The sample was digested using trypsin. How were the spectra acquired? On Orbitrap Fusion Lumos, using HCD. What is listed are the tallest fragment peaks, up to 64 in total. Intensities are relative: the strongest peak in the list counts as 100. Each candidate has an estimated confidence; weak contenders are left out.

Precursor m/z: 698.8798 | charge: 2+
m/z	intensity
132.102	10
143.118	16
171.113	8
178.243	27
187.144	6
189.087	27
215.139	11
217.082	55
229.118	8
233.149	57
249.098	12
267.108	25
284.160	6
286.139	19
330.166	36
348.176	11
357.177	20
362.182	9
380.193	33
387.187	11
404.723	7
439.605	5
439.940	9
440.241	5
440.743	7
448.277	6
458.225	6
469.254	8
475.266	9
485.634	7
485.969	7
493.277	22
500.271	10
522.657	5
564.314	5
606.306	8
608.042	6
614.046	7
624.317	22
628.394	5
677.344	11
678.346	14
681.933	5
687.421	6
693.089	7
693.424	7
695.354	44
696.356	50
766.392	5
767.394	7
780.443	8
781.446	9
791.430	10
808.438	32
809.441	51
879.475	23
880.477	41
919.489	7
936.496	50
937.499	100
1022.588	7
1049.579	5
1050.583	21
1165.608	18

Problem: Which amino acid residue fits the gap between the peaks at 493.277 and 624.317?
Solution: Observed 131.040, residue mass 131.040, matched to methionine (M).

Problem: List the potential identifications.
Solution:
1. EHLLMALAGIDTL: high

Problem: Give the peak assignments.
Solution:
132.102: y1
143.118: int. GI-28
171.113: int. GI
189.087: int. DT-28
215.139: y2-18
217.082: int. DT
229.118: int. ID
233.149: y2
249.098: b2-18
267.108: b2
286.139: int. GID
330.166: y3-18
348.176: y3
357.177: int. AGID
362.182: b3-18
380.193: b3
387.187: int. GIDT
404.723: b7^2+
440.241: b8^2+
475.266: b4-18
493.277: b4
500.271: y5-18
606.306: b5-18
624.317: b5
677.344: b6-18
695.354: b6
780.443: a7
808.438: b7
879.475: b8
936.496: b9
1049.579: b10

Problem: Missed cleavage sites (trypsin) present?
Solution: No missed cleavages.

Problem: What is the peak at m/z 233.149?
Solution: What appears at m/z 233.149 is y2, namely the last 2 residues (TL), charge 1+.

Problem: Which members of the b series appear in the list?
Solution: b2, b3, b4, b5, b6, b7, b8, b9 and b10.

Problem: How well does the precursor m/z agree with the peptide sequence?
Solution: The calculated m/z equals 698.8789; accordingly, the error equals +1.3 ppm.